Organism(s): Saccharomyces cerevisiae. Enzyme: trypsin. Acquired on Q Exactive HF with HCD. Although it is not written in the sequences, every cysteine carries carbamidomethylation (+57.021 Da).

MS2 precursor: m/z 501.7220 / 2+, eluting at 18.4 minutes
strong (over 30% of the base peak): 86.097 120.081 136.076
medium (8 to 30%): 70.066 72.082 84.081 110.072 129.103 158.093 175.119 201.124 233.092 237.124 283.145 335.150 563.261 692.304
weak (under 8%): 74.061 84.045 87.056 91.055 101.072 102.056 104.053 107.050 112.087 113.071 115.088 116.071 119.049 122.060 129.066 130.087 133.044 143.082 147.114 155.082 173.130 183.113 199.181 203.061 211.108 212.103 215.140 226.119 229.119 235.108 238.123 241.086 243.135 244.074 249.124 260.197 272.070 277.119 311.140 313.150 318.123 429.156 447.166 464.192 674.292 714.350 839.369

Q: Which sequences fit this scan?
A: YFEVECR - confident

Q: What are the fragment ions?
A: y1 (175.119); y2 (335.150); y3 (464.192); y4 (563.261); y5 (692.304); y6 (839.369); b2 (311.140); y1-NH3 (158.093); y2-NH3 (318.123); y3-NH3 (447.166); y5-H2O (674.292); a2 (283.145); int(EV-CO) (201.124); int(EV-H2O) (211.108); int(EV) (229.119); int(FE-CO) (249.124); int(FE) (277.119); Imm-V (72.082); Imm-E-H2O (84.045); Imm-E (102.056); Imm-R-NH3 (112.087); Imm-F (120.081); Imm-C(cam) (133.044); Imm-Y (136.076)

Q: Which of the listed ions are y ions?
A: y1, y2, y3, y4, y5 and y6.